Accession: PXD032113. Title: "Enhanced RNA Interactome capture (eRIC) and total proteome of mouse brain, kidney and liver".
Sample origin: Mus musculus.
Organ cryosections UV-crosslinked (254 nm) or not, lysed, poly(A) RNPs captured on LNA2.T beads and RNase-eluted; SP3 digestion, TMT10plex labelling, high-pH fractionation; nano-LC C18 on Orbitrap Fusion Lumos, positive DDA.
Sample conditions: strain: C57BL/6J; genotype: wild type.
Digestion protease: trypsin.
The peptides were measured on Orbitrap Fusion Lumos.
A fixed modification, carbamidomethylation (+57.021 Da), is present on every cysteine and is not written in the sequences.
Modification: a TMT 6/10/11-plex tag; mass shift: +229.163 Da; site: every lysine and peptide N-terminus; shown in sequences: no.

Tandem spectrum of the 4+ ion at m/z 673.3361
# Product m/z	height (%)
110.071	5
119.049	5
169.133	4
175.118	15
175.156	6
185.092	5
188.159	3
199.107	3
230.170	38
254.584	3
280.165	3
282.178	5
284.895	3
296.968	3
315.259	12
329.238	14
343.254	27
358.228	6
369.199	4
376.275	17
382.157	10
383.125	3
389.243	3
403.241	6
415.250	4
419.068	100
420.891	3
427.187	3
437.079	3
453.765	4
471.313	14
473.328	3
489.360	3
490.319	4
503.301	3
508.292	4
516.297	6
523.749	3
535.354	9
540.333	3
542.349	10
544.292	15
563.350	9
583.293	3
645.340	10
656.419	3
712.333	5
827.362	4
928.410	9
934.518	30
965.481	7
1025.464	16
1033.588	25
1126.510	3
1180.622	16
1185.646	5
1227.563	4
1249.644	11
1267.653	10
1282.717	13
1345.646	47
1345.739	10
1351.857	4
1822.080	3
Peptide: VPHLEEVM(ox)SPVTTPTDEDVGHR
Confidence: secure
Formula: C112[13C]4H185N30[15N]O40S | Calculated mass: 2689.3220 Da | Error: -2.5 ppm | Precursor neutral mass: 2689.315 Da
Identified fragments: 110.071 immonium H, 175.118 y1, 230.170 tag ion, 282.178 b3++, 329.238 b1, 369.199 y3, 403.241 b5++, 508.292 b7-H2O++, 535.354 a3, 563.350 b3, 583.293 y5, 712.333 y6, 827.362 y7, 928.410 y8, 934.518 b6, 1025.464 y9, 1033.588 b7, 1126.510 y10, 1180.622 b8, 1227.563 y11, 1249.644 b9-H2O, 1267.653 b9